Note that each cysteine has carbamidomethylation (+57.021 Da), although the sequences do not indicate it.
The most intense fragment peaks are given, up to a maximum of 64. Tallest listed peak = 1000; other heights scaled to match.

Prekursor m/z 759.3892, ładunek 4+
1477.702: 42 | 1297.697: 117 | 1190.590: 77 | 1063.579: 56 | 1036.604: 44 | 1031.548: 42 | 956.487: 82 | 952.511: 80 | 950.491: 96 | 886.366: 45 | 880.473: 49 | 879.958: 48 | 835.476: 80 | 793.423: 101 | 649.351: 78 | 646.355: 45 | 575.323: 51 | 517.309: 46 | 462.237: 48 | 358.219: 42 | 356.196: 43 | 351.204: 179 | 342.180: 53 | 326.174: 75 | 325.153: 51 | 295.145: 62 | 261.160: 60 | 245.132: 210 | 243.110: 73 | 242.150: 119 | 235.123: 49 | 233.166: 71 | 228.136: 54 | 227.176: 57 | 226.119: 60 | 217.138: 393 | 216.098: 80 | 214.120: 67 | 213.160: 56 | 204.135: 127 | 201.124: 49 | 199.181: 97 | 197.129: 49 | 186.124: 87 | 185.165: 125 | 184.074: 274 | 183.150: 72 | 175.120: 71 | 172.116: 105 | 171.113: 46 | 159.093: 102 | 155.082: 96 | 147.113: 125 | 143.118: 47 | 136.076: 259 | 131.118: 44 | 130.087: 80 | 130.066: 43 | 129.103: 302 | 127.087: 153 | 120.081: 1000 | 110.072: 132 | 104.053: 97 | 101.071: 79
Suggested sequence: GPNTNGSQFFILFDKAPHLDGLNTVFGK (very likely)
Monoisotopic mass: 3033.5349 Da
Error: -2.4 ppm
Explained intensity: 43%
Cleavages seen: 9 of 27
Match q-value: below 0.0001
From protein: Peptidyl-prolyl cis-trans isomerase-like 3 (cyp-10, Q6MWS8)
Residues: 98-125
Protein's organism: Neurospora crassa
Order not shown by the fragments: G1-P2, N3-L12, F13-A16, P17-H18, G21-V25
Explained peaks: [(101.07, "immonium Q"), (110.07, "immonium H"), (120.08, "immonium F"), (127.09, "a2+"), (129.10, "y1-H2O+"), (130.09, "y1-NH3+"), (147.11, "y1+"), (155.08, "b2+"), (186.12, "y2-H2O+"), (204.14, "y2+"), (351.20, "y3+"), (462.24, "int(FDKA)"), (649.35, "y12++"), (835.48, "y8+"), (879.96, "y16++"), (886.37, "b9-NH3+"), (950.49, "y9+"), (1063.58, "y10+"), (1297.70, "y12+")]

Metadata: The specimen is from Neurospora crassa. The sample: strain: FGSC 2489; genotype: wild type; medium: Vogel's salts, pre-grown on 2% sucrose; treatment: D-xylose; dose: 2 mM; time: 2 minute. The peptides come from proteins digested with trypsin. Recorded on Q Exactive.